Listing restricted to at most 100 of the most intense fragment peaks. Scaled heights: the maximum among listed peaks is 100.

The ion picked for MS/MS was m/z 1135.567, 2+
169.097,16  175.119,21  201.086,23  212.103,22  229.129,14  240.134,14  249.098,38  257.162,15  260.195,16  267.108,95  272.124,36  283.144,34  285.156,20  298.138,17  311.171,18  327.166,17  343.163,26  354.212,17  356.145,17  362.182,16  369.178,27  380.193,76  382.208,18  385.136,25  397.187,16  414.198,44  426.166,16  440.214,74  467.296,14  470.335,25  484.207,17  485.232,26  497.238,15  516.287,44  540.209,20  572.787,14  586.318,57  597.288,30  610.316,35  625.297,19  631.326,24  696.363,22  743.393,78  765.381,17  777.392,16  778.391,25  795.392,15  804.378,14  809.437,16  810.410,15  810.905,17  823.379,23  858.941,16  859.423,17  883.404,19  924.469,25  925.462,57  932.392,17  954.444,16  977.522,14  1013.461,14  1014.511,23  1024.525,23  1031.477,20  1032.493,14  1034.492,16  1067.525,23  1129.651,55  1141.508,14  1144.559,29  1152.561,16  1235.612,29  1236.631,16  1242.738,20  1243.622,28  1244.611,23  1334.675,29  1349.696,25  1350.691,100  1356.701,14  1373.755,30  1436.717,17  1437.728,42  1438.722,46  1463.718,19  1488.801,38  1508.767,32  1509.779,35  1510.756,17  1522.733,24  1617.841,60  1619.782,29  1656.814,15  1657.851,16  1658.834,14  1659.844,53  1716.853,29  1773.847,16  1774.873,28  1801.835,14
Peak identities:
1617.84,y13
1129.65,y9
1488.80,y12
283.14,a2
470.34,y4
540.21,b4
1242.74,y10
260.20,y2
426.17,b3
809.44,y13++
Top candidate: FYDNIEDMIGYRPWPLIK
Confidence: 90%
Alternatives: none
PTMs: none; Cleavages seen: 8 of 17; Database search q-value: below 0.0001; Taxon: Homo sapiens; Observed mass: 2269.119 Da; Residues the ladder does not order: F1-D3, D7-M8, G10-W14, P15-L16, I17-K18

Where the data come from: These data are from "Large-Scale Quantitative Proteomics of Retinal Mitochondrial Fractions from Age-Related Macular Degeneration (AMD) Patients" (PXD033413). Biological source: Homo sapiens. Label-free quantitative proteomics of organelle (mitochondria)-enriched fractions of retinal pigment epithelium from human donor eyes, comparing donors without AMD (Minnesota Grading System stage 1) with donors with early AMD (stage 2). The aim is to find dysregulation of the RPE mitochondrial proteome during the transition from healthy aging to early AMD. Conditions of this sample: material: retinal pigment epithelium, organelle-enriched fraction; clinical group: early AMD (Minnesota Grading System stage 2). Digest: trypsin. Source instrument: Orbitrap Fusion Lumos.